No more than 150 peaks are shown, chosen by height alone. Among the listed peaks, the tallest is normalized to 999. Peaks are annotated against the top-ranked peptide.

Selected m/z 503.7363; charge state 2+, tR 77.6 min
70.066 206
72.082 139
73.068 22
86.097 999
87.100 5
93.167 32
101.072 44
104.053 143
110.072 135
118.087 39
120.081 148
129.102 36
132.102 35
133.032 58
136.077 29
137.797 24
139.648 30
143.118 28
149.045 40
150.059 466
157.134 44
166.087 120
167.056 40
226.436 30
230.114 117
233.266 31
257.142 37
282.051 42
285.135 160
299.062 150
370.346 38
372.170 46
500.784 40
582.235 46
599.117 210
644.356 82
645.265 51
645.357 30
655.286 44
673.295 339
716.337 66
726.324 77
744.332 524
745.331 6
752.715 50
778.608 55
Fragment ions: 150.059 = y1 | 285.135 = b2 | 372.170 = b3 | 673.295 = b6 | 744.332 = b7 | 655.286 = b6-H2O | 726.324 = b7-H2O | 257.142 = a2 | 716.337 = a7 | 72.082 = imm V | 86.097 = imm L/I | 104.053 = imm M | 110.072 = imm H | 120.081 = imm F | 87.100 = imm L/I isotope | 745.331 = b7 isotope
ID: HFSVSDALM, 98%
Monoisotopic mass: 1005.4590 Da | Error: -0.9 ppm | Intensity explained: 65% | Bond coverage: 5 of 8 | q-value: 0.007 | Source protein: Death-inducer obliterator 1 (DIDO1, Q9BTC0) | Location: 1513-1521

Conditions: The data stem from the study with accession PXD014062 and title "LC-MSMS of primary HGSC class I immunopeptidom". Organism: Homo sapiens. Recorded for this sample: material: ovarian tumor tissue; clinical group: high-grade serous ovarian carcinoma; extract: MHC class I immunoprecipitated peptides (W6/32). Which protease was used? None; the peptides were measured undigested. Instrument used: Q Exactive HF.